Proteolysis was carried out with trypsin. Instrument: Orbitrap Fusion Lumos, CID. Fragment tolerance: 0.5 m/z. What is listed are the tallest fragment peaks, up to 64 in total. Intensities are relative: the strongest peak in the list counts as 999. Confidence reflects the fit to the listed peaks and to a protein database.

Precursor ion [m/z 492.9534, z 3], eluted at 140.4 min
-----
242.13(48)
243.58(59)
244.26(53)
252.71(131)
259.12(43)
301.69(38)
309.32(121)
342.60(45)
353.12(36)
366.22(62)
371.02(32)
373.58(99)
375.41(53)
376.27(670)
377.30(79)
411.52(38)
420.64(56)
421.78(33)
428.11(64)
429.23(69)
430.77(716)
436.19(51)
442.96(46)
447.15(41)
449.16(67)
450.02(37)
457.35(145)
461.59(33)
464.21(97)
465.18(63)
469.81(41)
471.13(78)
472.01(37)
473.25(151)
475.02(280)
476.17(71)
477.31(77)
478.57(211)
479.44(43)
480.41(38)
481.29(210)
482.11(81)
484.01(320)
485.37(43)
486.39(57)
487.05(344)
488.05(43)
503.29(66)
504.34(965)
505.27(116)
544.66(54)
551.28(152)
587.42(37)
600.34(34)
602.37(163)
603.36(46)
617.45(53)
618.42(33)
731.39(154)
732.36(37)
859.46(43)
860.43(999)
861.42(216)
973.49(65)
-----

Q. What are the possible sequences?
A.
1. [TMT6plex]-C[Carbamidomethyl]LVEELQK[TMT6plex]	firm

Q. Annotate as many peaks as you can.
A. 252.71 (y2^2+) | 309.32 (y3^2+) | 366.22 (b4^2+) | 373.58 (y4^2+) | 376.27 (y1) | 377.30 (y1 isotope) | 430.77 (b5^2+) | 503.29 (b2) | 504.34 (y2) | 505.27 (y2 isotope) | 551.28 (b7^2+) | 602.37 (b3) | 603.36 (b3 isotope) | 617.45 (y3) | 731.39 (b4) | 732.36 (b4 isotope) | 860.43 (b5) | 861.42 (b5 isotope) | 973.49 (b6)

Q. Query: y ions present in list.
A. y1, y2, y3 and y4.

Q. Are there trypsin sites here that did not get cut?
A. Missed cleavages: none.